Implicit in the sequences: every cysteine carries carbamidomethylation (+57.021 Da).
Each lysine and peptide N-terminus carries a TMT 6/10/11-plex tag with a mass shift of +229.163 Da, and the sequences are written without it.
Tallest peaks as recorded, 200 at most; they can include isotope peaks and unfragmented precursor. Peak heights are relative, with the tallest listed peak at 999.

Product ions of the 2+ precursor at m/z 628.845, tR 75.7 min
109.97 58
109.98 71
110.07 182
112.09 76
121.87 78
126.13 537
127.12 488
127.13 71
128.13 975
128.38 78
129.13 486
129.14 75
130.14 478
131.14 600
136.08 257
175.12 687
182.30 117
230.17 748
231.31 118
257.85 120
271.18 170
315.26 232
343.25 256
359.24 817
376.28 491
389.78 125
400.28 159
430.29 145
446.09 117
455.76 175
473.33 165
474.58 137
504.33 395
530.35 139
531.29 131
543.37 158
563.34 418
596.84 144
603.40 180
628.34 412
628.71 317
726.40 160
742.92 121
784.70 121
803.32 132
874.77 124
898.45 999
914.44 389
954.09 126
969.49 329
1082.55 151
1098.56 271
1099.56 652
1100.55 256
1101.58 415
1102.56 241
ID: LGYYGDALR
Conf.: 0.99
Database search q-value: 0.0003 | From protein: Laminin subunit beta 1 (LAMB1, A0ABI7X5Y1) | Protein positions: 1014-1022 | Measured neutral mass: 1255.675 Da | Order taken from the database: G5-D6
Fragment assignments:
  112.09 imm(R-17)
  126.13 tag reporter
  127.12 tag reporter
  127.13 tag reporter
  128.13 tag reporter
  129.13 tag reporter
  129.14 tag reporter
  130.14 tag reporter
  131.14 tag reporter
  136.08 imm(Y)
  175.12 y1
  230.17 tag ion
  271.18 y2-17
  315.26 a1
  343.25 b1
  359.24 y3
  400.28 b2
  531.29 y5
  563.34 b3
  726.40 b4
  898.45 b6
  914.44 y8
  969.49 b7

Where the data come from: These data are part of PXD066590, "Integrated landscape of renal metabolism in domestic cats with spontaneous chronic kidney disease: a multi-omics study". Material from Felis catus was analysed. The sample: material: kidney medulla. Protease: trypsin. Instrument of acquisition: Orbitrap Fusion Lumos.